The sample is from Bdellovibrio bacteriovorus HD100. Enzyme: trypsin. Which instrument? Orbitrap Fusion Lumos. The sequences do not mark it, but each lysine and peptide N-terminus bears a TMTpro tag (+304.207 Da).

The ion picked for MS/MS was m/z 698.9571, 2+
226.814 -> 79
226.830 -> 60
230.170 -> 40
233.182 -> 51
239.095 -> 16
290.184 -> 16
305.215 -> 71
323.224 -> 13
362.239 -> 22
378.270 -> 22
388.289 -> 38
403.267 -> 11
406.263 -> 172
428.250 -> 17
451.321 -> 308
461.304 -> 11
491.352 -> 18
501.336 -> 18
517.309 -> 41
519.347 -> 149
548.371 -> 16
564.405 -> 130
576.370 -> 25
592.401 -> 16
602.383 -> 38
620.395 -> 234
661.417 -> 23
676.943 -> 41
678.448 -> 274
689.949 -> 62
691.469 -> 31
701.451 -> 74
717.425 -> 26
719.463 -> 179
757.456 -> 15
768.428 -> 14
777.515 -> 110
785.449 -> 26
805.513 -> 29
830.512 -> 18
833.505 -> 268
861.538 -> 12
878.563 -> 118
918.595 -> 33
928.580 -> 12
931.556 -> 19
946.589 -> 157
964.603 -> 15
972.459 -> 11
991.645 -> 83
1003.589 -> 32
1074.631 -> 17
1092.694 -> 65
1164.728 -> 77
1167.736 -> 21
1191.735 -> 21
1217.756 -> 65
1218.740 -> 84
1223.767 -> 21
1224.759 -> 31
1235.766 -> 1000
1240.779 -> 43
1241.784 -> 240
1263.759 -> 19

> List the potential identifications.
TLTVNIK
Confidence: 0.98

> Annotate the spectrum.
451.321 → y1
678.448 → y3
833.505 → b5
620.395 → b3
719.463 → b4
406.263 → b1
946.589 → b6
519.347 → b2
564.405 → y2
878.563 → y5
777.515 → y4
991.645 → y6
701.451 → b4-H2O
305.215 → cleaved tag
689.949 → prec-H2O++
602.383 → b3-H2O
918.595 → a6
691.469 → a4
805.513 → a5
661.417 → y3-NH3
378.270 → a1
501.336 → b2-H2O
491.352 → a2
428.250 → internal LTVN
592.401 → a3
861.538 → y5-NH3
928.580 → b6-H2O

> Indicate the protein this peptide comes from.
Lipoprotein (Bd2371, Q6MKL7), residues 353 to 359.

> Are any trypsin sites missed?
Missed sites: 0.

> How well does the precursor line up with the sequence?
The m/z calculates to 698.9546, so the error is +3.6 ppm.